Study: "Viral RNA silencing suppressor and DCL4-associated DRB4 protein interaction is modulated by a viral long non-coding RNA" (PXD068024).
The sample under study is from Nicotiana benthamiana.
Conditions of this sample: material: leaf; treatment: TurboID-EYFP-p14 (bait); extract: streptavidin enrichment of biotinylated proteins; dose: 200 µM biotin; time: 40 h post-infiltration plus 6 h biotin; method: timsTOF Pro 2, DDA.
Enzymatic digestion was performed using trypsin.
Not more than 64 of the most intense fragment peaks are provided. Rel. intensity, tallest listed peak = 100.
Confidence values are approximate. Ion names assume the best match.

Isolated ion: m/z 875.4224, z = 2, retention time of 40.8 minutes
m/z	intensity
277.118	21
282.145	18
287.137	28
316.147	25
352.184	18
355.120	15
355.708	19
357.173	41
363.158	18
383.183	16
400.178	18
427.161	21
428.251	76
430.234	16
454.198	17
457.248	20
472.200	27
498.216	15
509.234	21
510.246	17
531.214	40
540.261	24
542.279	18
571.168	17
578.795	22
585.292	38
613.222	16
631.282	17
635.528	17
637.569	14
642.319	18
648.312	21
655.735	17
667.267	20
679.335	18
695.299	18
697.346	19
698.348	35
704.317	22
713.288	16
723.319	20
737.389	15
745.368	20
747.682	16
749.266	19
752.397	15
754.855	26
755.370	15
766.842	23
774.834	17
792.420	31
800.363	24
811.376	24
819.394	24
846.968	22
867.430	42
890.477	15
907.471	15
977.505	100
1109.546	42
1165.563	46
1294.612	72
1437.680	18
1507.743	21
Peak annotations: y6 = 792.420 | y8 +AN = 977.505 | y10 +GM = 1165.563 | y11 +E = 1294.612 | y12++ +V = 697.346 | y13 +N = 1507.743 | b3 +IEN = 357.173 | b5 +VE = 585.292 | b6 +G = 642.319 | y13-H2O++ = 745.368
Putative peptide: IENVEGMANFDEILR
Probability correct: 99%
Calculated monoisotopic mass: 1748.8403 Da; Error: -5.8 ppm; Explained intensity: 26%; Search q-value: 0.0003